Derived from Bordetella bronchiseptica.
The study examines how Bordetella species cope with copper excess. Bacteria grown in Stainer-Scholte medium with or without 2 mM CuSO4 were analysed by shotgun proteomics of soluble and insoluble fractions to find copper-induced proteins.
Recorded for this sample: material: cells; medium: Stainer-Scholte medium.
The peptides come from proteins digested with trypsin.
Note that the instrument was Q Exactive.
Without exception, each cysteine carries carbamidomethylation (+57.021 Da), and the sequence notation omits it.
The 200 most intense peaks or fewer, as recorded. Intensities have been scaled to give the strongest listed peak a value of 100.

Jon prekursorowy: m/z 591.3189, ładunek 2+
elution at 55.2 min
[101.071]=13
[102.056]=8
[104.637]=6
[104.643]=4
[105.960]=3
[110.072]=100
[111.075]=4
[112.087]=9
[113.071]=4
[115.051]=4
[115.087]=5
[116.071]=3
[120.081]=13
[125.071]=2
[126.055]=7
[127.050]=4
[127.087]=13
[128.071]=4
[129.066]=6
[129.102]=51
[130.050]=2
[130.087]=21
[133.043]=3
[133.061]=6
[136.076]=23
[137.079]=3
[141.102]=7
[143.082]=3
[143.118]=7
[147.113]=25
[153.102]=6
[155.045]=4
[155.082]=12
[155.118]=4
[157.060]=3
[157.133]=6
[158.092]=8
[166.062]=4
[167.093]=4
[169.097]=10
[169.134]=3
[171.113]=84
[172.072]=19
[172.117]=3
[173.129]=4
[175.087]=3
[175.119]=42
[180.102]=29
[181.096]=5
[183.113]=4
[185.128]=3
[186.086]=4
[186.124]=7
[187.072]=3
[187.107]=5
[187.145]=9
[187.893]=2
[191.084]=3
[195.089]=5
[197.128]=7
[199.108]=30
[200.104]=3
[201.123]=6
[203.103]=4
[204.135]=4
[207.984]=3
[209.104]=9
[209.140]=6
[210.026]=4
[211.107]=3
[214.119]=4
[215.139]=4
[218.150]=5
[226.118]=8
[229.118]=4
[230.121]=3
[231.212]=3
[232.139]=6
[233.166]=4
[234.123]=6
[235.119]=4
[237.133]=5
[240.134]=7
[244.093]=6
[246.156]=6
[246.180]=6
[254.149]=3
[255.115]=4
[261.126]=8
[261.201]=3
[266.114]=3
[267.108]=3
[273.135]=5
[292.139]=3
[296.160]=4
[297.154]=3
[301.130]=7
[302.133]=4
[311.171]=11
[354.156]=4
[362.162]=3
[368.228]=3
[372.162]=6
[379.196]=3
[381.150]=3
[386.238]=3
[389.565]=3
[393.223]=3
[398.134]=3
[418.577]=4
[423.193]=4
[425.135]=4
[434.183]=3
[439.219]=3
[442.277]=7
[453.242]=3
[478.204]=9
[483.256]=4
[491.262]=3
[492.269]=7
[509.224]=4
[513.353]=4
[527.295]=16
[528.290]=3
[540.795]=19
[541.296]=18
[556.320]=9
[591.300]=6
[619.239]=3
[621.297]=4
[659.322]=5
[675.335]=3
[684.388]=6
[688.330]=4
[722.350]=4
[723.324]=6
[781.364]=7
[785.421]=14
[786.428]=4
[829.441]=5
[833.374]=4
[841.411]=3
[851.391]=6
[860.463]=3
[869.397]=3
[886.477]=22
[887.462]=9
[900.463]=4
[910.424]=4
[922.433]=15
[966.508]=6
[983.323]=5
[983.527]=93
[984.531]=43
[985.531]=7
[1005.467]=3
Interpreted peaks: 175.119 [y1], 442.277 [y4], 556.320 [y5], 684.388 [y6], 785.421 [y7], 393.223 [y7^2], 886.477 [y8], 983.527 [y9], 492.269 [y9^2], 540.795 [y10^2], 199.108 [b2], 296.160 [b3], 158.092 [y1-NH3], 368.228 [y3-NH3], 966.508 [y9-NH3], 483.256 [y9-H2O^2], 181.096 [b2-H2O], 379.196 [b4-H2O], 722.350 [b7-H2O], 723.324 [b7-NH3], 171.113 [a2], 101.071 [Imm-Q], 112.087 [Imm-R-NH3], 172.117 [a2 13C], 541.296 [y10^2 13C], 786.428 [y7 13C], 984.531 [y9 13C], 985.531 [y9 13C2]
Putative IDs:
  TPPTTQNGPLR [0.99]
PTMs: none
Monoisotopic mass: 1180.6200 Da
Mass error: +2.7 ppm
Backbone bonds with an ion: 8 of 10
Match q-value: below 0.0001
From protein: Ornithine carbamoyltransferase (argF, Q7WKW6)
Position in protein: 2-12
Measured neutral mass: 1180.623 Da
Residues the ladder does not order: G8-L10